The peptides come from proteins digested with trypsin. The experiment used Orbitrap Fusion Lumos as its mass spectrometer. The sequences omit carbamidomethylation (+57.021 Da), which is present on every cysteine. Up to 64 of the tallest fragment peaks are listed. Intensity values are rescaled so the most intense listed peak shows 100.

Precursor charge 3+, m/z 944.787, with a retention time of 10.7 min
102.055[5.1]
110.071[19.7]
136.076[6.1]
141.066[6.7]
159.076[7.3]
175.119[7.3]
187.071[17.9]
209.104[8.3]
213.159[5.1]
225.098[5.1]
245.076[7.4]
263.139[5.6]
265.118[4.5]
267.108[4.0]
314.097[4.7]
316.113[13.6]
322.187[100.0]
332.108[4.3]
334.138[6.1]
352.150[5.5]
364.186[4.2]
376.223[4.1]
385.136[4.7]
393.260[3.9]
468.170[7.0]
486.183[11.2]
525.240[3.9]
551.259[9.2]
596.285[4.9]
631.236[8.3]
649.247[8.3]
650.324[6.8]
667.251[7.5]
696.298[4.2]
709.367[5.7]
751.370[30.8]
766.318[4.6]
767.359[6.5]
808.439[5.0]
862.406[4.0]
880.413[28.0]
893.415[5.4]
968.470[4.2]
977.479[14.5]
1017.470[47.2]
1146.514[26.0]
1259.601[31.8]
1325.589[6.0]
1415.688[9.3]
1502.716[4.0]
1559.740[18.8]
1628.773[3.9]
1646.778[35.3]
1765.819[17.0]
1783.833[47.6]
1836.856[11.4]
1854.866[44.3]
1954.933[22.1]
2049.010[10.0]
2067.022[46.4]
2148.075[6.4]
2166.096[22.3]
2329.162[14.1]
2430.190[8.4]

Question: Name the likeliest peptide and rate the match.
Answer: ADESTYVLVAHSGSGVIEHETVNDFR 0.99

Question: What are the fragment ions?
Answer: 322.187 y_2 | 1783.833 y_16 | 1017.470 y_8 | 2067.022 y_19 | 1854.866 y_17 | 1646.778 y_15 | 1259.601 y_10 | 751.370 y_6 | 880.413 y_7 | 1146.514 y_9 | 2166.096 y_20 | 110.071 imm(H) | 1559.740 y_14 | 187.071 b_2 | 1765.819 y_16-H2O | 977.479 y_18 2+ | 2329.162 y_21 | 316.113 b_3 | 1836.856 y_17-H2O | 486.183 b_5-H2O | 2049.010 y_19-H2O | 1415.688 y_12 | 551.259 y_4 | 2430.190 y_22 | 209.104 int AH | 649.247 b_6-H2O | 667.251 b_6 | 245.076 int DE | 159.076 a_2 | 175.119 y_1 | 650.324 y_5 | 2148.075 y_20-H2O | 136.076 imm(Y) | 334.138 int STY-H2O | 263.139 int YV | 352.150 int STY | 102.055 imm(E) | 225.098 int HS | 213.159 int VL | 314.097 int DES-H2O | 385.136 b_4-H2O | 766.318 b_7 | 265.118 int TY | 332.108 int DES | 968.470 y_18-H2O 2+ | 364.186 int TYV | 376.223 int YVL | 267.108 int EH | 862.406 y_7-H2O | 1502.716 y_13 | 1628.773 y_15-H2O

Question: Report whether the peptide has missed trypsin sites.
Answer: Zero missed sites.

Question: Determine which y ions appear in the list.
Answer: y1, y2, y4, y5, y6, y7, y8, y9, y10, y12, y13, y14, y15, y16, y17, y18, y19, y20, y21 and y22.

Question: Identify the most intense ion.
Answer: The ion at m/z 322.187 is y_2, corresponding to the last 2 residues (FR), charge 1+.